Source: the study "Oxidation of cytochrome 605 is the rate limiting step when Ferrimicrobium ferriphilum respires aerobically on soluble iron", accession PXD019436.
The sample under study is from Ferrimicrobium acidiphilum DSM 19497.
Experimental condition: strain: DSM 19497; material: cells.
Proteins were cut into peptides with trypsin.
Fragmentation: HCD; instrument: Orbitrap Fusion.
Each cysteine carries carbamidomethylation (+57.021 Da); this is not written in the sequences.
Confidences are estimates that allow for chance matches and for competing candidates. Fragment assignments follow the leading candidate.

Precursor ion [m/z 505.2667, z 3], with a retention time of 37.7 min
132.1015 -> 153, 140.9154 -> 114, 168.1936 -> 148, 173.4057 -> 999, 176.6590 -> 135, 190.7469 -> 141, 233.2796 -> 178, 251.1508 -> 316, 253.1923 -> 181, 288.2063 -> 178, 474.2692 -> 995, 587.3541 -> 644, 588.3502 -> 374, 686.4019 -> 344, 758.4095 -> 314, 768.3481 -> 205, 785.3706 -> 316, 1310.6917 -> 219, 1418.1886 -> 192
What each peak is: y2 +IR at 288.2063, y4 +GE at 474.2692, y5 +I at 587.3541, b7 at 785.3706, b7-NH3 at 768.3481
Call: QAIEDLDAAIGEIR (confidence 90%)
Modifications: none; Formula: C64H108N18O24; Mass error: -0.1 ppm; Share of listed intensity explained: 38%; Backbone bonds with an ion: 4 of 13; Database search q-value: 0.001; From protein: Redox sensor histidine kinase response regulator DevS (devS, A0A0D8FXT4); Taxon: Ferrimicrobium acidiphilum